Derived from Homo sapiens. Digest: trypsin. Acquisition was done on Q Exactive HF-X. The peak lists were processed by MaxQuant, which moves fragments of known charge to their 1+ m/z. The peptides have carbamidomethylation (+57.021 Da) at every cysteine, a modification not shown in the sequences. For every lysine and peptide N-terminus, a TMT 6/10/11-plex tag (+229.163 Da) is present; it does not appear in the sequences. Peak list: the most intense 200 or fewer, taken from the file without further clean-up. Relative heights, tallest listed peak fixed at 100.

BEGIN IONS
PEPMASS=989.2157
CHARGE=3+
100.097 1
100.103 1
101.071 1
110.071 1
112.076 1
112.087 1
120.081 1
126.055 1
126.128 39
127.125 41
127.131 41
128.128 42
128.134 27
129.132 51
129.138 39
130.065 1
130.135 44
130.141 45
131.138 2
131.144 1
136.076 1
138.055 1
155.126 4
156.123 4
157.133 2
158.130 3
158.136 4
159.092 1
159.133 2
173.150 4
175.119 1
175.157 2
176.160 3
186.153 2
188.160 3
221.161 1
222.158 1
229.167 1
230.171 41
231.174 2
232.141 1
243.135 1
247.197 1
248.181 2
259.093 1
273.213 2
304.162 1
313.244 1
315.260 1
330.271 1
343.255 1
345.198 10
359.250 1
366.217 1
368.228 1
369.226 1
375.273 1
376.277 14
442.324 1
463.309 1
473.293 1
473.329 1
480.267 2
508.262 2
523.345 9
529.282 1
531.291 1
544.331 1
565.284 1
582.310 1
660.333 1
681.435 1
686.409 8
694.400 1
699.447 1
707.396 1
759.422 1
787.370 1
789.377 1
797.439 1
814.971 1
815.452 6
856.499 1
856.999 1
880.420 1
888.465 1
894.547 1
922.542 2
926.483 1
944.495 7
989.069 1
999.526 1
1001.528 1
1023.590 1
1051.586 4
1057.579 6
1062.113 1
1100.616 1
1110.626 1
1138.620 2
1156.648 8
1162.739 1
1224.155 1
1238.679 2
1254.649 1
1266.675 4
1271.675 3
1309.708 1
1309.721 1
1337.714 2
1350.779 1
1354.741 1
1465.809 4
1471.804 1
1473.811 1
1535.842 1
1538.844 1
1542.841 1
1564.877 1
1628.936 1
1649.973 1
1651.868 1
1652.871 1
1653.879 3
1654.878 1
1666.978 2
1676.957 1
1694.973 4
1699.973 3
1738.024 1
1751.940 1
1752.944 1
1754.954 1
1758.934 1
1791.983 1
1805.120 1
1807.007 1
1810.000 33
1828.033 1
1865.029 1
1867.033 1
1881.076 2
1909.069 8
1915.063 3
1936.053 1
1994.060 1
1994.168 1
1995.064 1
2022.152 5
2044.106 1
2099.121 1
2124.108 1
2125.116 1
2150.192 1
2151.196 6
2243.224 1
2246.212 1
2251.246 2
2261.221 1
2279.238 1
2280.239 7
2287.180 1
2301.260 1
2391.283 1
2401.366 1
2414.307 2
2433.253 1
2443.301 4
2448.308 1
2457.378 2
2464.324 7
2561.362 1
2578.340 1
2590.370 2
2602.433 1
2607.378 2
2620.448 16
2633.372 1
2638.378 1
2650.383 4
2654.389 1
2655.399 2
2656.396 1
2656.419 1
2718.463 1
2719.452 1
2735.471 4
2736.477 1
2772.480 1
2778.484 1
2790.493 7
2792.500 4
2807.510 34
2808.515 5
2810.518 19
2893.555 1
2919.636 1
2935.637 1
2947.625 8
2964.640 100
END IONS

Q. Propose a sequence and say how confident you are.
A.
1. DYGKESQAKDVIEEYFK, very strong

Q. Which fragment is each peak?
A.
y1+ 376.277
y2+ 523.345
y3+ 686.409
y4+ 815.452
y5+ 944.495
y6+ 1057.579
y7+ 1156.648
y8+ 1271.675
y9+ 1628.936
y9++ 814.971
y10+ 1699.973
y11+ 1828.033
y12+ 1915.063
y13+ 2044.106
y14+ 2401.366
b1+ 345.198
b2+ 508.262
b3+ 565.284
b4+ 922.542
b5+ 1051.586
b6+ 1138.620
b7+ 1266.675
b8+ 1337.714
b9+ 1694.973
b10+ 1810.000
b11+ 1909.069
b12+ 2022.152
b13+ 2151.196
b14+ 2280.239
b15+ 2443.301
b16+ 2590.370
y1-NH3+ 359.250
y4-H2O+ 797.439
y5-H2O+ 926.483
y8-NH3+ 1254.649
b9-H2O+ 1676.957
b10-H2O+ 1791.983
a2+ 480.267
a4+ 894.547
a5+ 1023.590
a6+ 1110.626
a7+ 1238.679
a8+ 1309.721
a9+ 1666.978
a11+ 1881.076
a12+ 1994.168
int(GKE) 544.331
int(YGKE) 707.396
imm. Q 101.071
imm. F 120.081
imm. Y 136.076
whole tag 230.171
reporter ion 126.128
reporter ion 127.125
reporter ion 127.131
reporter ion 128.128
reporter ion 128.134
reporter ion 129.132
reporter ion 129.138
reporter ion 130.135
reporter ion 130.141
reporter ion 131.138
reporter ion 131.144
whole tag isotope 231.174

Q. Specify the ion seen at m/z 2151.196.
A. The signal at m/z 2151.196 is annotated b13+: the first 13 residues (DYGKESQAKDVIE), charge 1+.

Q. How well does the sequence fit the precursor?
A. The theoretical value, m/z 989.2158, yields a relative error of -0.1 ppm.

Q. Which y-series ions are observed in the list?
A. y1, y2, y3, y4, y5, y6, y7, y8, y9, y10, y11, y12, y13 and y14.